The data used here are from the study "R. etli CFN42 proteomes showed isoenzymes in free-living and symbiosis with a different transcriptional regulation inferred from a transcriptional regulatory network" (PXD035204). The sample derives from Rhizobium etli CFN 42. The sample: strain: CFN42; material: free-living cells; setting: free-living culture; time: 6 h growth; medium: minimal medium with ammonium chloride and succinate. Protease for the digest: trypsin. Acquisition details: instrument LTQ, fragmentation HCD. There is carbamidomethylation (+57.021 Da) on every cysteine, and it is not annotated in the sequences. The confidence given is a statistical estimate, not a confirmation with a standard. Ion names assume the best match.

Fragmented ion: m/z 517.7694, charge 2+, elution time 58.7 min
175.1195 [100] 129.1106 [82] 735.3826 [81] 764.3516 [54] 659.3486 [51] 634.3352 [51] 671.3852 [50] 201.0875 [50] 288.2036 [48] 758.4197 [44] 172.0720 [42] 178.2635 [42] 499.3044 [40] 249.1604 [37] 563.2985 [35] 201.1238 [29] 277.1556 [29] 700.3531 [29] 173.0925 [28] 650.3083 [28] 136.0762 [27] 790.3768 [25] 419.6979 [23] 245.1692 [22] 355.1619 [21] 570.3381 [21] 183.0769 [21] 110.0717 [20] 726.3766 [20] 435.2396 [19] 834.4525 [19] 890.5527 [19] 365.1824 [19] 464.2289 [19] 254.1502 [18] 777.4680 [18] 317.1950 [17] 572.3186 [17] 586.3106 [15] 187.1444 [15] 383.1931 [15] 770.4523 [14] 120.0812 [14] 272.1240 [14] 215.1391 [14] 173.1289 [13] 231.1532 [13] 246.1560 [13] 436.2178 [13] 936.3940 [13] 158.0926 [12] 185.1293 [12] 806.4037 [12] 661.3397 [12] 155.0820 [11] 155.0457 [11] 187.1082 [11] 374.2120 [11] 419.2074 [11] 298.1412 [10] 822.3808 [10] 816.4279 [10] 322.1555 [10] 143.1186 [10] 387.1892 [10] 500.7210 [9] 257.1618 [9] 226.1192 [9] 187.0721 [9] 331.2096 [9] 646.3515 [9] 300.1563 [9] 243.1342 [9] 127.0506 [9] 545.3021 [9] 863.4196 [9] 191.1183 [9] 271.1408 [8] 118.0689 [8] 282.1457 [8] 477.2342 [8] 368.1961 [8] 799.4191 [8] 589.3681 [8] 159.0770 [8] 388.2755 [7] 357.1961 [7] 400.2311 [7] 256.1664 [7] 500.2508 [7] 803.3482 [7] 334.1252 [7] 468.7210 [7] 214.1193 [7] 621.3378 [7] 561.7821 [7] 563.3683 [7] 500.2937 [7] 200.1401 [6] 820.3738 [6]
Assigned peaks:
* 158.0926 = y1-NH3
* 173.0925 = a2
* 175.1195 = y1
* 183.0769 = b2-H2O
* 201.0875 = b2
* 282.1457 = b3-H2O
* 300.1563 = b3
* 322.1555 = y2
* 368.1961 = y6++
* 383.1931 = b4-H2O
* 435.2396 = y3
* 563.2985 = y4
* 570.3381 = y5-CH4SO
* 634.3352 = y5
* 671.3852 = y6-CH4SO
* 735.3826 = y6
* 770.4523 = y7-CH4SO
* 834.4525 = y7
Proposed peptides:
1. EAVTAQLM[Oxidation]R | 0.99
PTMs: oxidation on M8; Calculated monoisotopic mass: 1033.5226 Da; Intensity explained: 29%; Bond coverage: 7 of 8; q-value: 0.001; Source protein: Protein translocase subunit SecA (secA, Q2K3R7); Position in protein: 815-823; Protein's organism: Rhizobium etli; Neutral mass: 1033.524 Da
Another precursor seems to contribute: GNVNWM[Oxidation]AAR (2+, m/z 517.75): b2 172.0720, y2 246.1560, b3 271.1408, y3 317.1950, y4 464.2289, y5 650.3083, y6 764.3516, y7 863.4196